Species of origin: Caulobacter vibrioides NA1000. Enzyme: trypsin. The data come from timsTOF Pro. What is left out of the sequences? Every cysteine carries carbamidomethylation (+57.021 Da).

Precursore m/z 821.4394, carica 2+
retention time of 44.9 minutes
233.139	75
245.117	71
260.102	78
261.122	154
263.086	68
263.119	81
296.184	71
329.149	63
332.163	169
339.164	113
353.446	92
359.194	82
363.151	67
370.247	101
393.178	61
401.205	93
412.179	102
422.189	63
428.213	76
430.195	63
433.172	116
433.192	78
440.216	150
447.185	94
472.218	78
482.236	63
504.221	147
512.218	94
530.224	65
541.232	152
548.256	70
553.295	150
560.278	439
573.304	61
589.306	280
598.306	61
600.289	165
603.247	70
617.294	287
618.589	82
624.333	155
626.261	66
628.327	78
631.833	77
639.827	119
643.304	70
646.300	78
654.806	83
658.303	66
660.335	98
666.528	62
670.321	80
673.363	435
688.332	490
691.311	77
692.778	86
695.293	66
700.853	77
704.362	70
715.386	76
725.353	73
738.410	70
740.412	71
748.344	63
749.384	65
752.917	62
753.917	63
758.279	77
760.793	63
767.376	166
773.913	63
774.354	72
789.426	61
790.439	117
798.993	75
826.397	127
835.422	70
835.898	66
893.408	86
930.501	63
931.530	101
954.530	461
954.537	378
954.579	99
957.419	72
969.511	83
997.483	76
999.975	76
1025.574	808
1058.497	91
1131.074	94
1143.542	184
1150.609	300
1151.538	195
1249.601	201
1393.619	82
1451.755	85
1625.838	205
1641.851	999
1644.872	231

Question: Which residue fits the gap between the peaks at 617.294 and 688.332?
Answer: Here the gap is 71.038, a match for alanine (A) with its residue mass of 71.037.

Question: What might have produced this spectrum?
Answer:
* M[Oxidation]LADGIAPAIIDNVGR, 99%

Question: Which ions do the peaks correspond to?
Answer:
* 560.278 = y5
* 673.363 = y6
* 954.537 = y9
* 1025.574 = y10
* 332.163 = b3
* 447.185 = b4
* 617.294 = b6
* 688.332 = b7
* 969.511 = b10
* 440.216 = b5-CH4SO
* 553.295 = b6-CH4SO
* 624.333 = b7-CH4SO
* 670.321 = b7-H2O
* 767.376 = b8-H2O
* 660.335 = a7
* 1641.851 = parent